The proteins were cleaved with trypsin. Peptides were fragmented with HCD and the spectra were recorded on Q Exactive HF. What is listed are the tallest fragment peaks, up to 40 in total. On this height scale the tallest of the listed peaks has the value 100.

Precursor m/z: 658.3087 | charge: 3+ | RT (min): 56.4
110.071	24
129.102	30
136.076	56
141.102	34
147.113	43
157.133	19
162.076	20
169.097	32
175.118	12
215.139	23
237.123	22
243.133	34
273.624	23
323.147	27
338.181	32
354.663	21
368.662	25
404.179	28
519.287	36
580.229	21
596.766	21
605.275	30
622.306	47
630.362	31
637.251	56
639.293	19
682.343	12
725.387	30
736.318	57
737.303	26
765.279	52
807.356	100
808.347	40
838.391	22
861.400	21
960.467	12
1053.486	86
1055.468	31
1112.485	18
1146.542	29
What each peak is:
147.113	y1 +K
639.293	y5
838.391	y7 +AQ
1053.486	y10 +GGT
323.147	b3 +HAN
162.076	b3 2+
580.229	b5 +PC(+57.02)
637.251	b6 +G
736.318	b7 +V
368.662	b7 2+
807.356	b8 +A
404.179	b8 2+
129.102	y1-H2O
110.071	imm(H)
136.076	imm(Y)
ID: HANPC(+57.02)GVAIGGTAQEAYEK
Chance of being right: 0.99
Formula: C83H129N25O29S
Backbone bonds with an ion: 9 of 18
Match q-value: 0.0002